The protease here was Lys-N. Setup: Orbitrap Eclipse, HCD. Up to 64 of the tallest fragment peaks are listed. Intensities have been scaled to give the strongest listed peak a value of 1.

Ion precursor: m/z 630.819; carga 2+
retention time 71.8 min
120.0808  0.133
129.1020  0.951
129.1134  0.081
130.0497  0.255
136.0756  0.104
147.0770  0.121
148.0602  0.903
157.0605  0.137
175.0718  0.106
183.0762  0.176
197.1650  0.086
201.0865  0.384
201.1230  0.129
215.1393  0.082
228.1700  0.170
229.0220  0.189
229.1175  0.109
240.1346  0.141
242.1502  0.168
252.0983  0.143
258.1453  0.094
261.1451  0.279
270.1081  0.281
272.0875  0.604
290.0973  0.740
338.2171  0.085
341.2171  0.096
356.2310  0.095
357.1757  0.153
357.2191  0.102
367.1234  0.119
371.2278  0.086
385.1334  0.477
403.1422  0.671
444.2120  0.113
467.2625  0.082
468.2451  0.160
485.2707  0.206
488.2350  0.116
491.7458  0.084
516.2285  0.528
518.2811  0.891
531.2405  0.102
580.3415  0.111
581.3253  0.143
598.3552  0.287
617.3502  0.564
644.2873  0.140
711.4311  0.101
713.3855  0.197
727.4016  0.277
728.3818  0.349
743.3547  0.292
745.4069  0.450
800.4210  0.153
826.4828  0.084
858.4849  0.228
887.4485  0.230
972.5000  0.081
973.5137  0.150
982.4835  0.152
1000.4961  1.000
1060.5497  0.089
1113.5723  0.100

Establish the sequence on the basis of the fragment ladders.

At charge 2+, a precursor m/z of 630.819 gives a neutral mass of 1259.623 Da.

We read the y series from the C-terminus, starting from water plus a proton (19.018):
y1 148.0602: +129.0424 = E
y2 261.1451: +113.0849 = L/I
y4 518.2811: +257.1360 = maybe A + W, or E + K, or R + T; order not shown
y5 617.3502: +99.0691 = V
y6 745.4069: +128.0567 = Q
y7 858.4849: +113.0780 = L/I
y8 973.5137: +115.0288 = D
y9 1060.5497: +87.0360 = S
How far from the last y ion to MH+? 200.08 = maybe A + E; order not shown

The b ladder begins at 1.007 (a proton) and is read from the N-terminus:
b2 201.0865: +200.0792 = maybe A + E; order not shown
b4 403.1422: +202.0557 = maybe D + S; order not shown
b5 516.2285: +113.0863 = L/I
b6 644.2873: +128.0588 = Q
b7 743.3547: +99.0674 = V
b9 1000.4961: +257.1414 = maybe E + K, or R + T; order not shown
b10 1113.5723: +113.0762 = L/I
From the last b ion up to MH+ less water: 129.05 = E

Result: <200.0792>SDLQV<257.1414>LE, incomplete where a mass is shown. L = Leu or Ile.

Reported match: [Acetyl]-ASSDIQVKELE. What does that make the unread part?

200.0792 Da is [Acetyl]-AS, whose residues add up to 200.080.
257.1414 Da is KE, whose residues add up to 257.138.
Whole peptide: calculated 1259.625 Da, measured 1259.623.

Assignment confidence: 0.99
Peak identities: 130.0497 is y1-H2O, 147.0770 is int. SS-CO, 148.0602 is y1, 157.0605 is int. SS-H2O, 175.0718 is int. SS, 183.0762 is b2-H2O, 201.0865 is b2, 201.1230 is int. DI-CO, 228.1700 is int. VK, 229.1175 is int. DI, 240.1346 is int. KE-H2O, 242.1502 is int. IQ, 258.1453 is int. KE, 261.1451 is y2, 270.1081 is b3-H2O, 272.0875 is int. SSD-H2O, 290.0973 is int. SSD, 341.2171 is int. IQV, 356.2310 is int. QVK, 357.1757 is int. DIQ, 371.2278 is int. KEL, 385.1334 is b4-H2O, 403.1422 is b4, 485.2707 is int. QVKE, 488.2350 is a5, 491.7458 is b9-H2O(2+), 516.2285 is b5, 518.2811 is y4, 617.3502 is y5, 644.2873 is b6, 727.4016 is y6-H2O, 728.3818 is y6-NH3, 743.3547 is b7, 745.4069 is y6, 858.4849 is y7, 972.5000 is a9, 973.5137 is y8, 982.4835 is b9-H2O, 1000.4961 is b9, 1060.5497 is y9, 1113.5723 is b10